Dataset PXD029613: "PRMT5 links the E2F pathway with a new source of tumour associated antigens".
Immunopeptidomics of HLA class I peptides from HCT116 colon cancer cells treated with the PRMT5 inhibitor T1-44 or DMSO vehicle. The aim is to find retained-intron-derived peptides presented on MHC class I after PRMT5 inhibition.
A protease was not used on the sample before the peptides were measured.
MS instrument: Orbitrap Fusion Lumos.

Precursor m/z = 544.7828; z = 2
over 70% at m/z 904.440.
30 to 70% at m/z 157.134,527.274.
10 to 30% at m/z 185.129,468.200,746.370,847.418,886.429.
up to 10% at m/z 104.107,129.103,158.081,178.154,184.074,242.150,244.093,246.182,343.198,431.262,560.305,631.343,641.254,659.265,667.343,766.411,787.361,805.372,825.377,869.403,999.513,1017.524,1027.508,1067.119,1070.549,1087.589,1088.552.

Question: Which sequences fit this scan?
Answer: ALGTDAEGQKV (confident, 99%)

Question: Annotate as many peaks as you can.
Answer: 904.440: y9, 157.134: a2, 886.429: y9-H2O, 185.129: b2, 746.370: y7, 847.418: y8, 1017.524: y10, 631.343: y6, 999.513: y10-H2O, 431.262: y4, 246.182: y2, 560.305: y5, 242.150: b3, 343.198: b4, 825.377: b9-H2O

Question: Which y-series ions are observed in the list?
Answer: y2, y4, y5, y6, y7, y8, y9 and y10.

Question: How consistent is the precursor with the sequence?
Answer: The theoretical m/z is 544.7828, which gives an error of +0.1 ppm.

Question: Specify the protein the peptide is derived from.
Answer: Syntaxin-binding protein 3 (STXBP3, O00186), residues 373 to 383.

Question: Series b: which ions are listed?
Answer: b2, b3 and b4.